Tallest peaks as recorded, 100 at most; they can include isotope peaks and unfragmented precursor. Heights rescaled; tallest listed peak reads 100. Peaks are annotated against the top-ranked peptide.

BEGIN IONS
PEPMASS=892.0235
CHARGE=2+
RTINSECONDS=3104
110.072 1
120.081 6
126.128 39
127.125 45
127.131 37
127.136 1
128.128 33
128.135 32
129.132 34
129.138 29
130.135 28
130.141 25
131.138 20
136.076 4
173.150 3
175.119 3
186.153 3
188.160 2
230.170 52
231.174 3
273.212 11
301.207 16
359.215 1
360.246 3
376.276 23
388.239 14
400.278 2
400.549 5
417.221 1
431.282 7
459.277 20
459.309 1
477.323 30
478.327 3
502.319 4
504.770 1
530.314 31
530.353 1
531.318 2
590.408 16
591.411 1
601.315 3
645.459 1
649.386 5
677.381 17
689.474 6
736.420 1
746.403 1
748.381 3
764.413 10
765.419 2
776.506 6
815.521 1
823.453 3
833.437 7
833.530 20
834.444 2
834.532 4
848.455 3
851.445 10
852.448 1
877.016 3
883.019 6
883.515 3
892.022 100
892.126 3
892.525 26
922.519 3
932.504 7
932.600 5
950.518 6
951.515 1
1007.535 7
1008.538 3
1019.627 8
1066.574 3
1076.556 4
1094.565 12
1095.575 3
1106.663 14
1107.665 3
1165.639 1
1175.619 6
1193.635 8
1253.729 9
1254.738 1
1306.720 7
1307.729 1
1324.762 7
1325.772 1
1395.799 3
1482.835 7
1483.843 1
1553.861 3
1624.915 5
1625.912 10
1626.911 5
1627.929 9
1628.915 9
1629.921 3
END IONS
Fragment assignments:
- 376.276: y1
- 477.323: y2
- 590.408: y3
- 689.474: y4
- 776.506: y5
- 833.530: y6
- 932.600: y7
- 1019.627: y8
- 1106.663: y9
- 1253.729: y10
- 1324.762: y11
- 1395.799: y12
- 1482.835: y13
- 301.207: b1
- 388.239: b2
- 459.277: b3
- 530.314: b4
- 677.381: b5
- 764.413: b6
- 851.445: b7
- 950.518: b8
- 1007.535: b9
- 1094.565: b10
- 1193.635: b11
- 1306.720: b12
- 459.309: y2-18
- 815.521: y6-18
- 746.403: b6-18
- 833.437: b7-18
- 932.504: b8-18
- 1076.556: b10-18
- 1175.619: b11-18
- 273.212: a1
- 360.246: a2
- 431.282: a3
- 502.319: a4
- 649.386: a5
- 736.420: a6
- 823.453: a7
- 922.519: a8
- 1066.574: a10
- 1165.639: a11
- 883.019: parent-18(2+)
- 892.022: parent(2+)
- 120.081: imm F
- 230.170: intact tag
- 126.128: reporter ion
- 127.125: reporter ion
- 127.131: reporter ion
- 127.136: reporter ion
- 128.128: reporter ion
- 128.135: reporter ion
- 129.132: reporter ion
- 129.138: reporter ion
- 130.135: reporter ion
- 130.141: reporter ion
- 131.138: reporter ion
- 231.174: intact tag iso1
- 478.327: y2 iso1
- 531.318: b4 iso1
- 591.411: y3 iso1
- 765.419: b6 iso1
- 834.444: b7-18 iso1
- 834.532: y6 iso1
- 852.448: b7 iso1
- 883.515: parent-18(2+) iso1
- 892.525: parent(2+) iso1
- 951.515: b8 iso1
- 1008.538: b9 iso1
- 1095.575: b10 iso1
- 1107.665: y9 iso1
- 1254.738: y10 iso1
- 1307.729: b12 iso1
- 1325.772: y11 iso1
- 1483.843: y13 iso1
Proposed sequence: (+229.16)-ASAAFSSVGSVITK(+229.16) 99%
Modifications: a TMT 6/10/11-plex tag on the N-terminus and a TMT 6/10/11-plex tag on K14 | Chemical formula: C74[13C]8H137N17[15N]2O24 | Precursor error: +1.8 ppm | Share of listed intensity explained: 91% | Bond coverage: 13 of 13 | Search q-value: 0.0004 | Neutral mass: 1782.032 Da | Residues the ladder does not order: none

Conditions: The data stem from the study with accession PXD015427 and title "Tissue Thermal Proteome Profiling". The sample analysed here came from Rattus norvegicus. Proteins were proteolysed with trypsin. Which instrument and fragmentation? Q Exactive and HCD.